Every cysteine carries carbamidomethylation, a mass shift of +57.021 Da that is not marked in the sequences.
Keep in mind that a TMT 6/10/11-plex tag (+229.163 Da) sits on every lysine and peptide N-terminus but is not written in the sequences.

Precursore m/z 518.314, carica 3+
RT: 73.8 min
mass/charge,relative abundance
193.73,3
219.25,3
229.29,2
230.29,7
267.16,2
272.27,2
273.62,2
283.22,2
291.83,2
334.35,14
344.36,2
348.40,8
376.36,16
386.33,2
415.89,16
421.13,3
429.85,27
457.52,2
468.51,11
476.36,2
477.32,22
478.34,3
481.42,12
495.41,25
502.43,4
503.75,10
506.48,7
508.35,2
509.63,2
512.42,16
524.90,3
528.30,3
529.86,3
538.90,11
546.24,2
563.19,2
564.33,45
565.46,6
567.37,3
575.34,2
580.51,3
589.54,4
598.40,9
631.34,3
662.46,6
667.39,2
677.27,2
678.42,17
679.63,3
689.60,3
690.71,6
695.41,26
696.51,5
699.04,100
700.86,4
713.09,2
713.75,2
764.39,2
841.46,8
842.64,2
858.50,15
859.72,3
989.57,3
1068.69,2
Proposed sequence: RVPLYMSTK
Est. probability: 99%
Formula: C65[13C]8H123N15[15N]2O17S
Calculated mass: 1551.9213 Da
Bond coverage: 6 of 8
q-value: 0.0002
Protein: Isocitrate dehydrogenase [NADP] (PAPYR_1538, A0ABQ8USP9)
Location: 205-213
Measured neutral mass: 1551.920 Da
Stretches of unproven order: P3-Y5
Explained peaks: 193.73 = b1^2 | 348.40 = b4^2 or y4^2 | 376.36 = y1 | 386.33 = b1 | 429.85 = y5^2 or b5^2 | 477.32 = y2 | 478.34 = y2+i | 495.41 = b6^2 | 512.42 = precursor-H2O^3 | 538.90 = b7^2 | 564.33 = y3 | 589.54 = b8^2 | 678.42 = y4-NH3 or b4-NH3 | 695.41 = y4 | 696.51 = y4+i | 841.46 = y5-NH3 | 842.64 = y5-NH3+i | 858.50 = y5 or b5 | 989.57 = b6 | 1068.69 = y7

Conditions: Derived from Paratrimastix pyriformis. Sample details: material: cells; tmt channels: differential centrifugation subcellular fractions (LOPIT). Protein digestion was performed with trypsin. Instrument: Orbitrap Fusion, CID. MS2 resolution: low (0.5 m/z tolerance).